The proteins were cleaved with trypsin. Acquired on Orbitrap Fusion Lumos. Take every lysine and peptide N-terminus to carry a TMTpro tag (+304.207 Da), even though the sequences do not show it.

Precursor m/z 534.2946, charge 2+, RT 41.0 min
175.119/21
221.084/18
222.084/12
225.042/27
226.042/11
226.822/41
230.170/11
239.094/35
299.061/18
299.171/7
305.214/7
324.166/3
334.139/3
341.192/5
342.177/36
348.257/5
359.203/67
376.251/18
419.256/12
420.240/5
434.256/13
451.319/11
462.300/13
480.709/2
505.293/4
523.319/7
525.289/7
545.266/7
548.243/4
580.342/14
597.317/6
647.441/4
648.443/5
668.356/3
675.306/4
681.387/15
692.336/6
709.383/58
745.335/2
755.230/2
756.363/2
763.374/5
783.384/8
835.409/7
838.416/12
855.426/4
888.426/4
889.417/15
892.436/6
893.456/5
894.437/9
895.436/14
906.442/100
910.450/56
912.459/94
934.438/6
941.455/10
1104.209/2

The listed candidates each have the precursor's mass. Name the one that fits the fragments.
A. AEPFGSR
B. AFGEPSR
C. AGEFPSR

The answer is B, AFGEPSR.

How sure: 0.95
Annotated peaks: y1 = 175.12; intact tag = 305.21; internal FGE = 334.14; y3-H2O = 341.19; y3-NH3 = 342.18; a1 = 348.26; y3 = 359.20; b1 = 376.25; b2 = 523.32; parent-H2O²⁺ = 525.29; y5 = 545.27; b3 = 580.34; y6-NH3 = 675.31; a4 = 681.39; y6 = 692.34; b4 = 709.38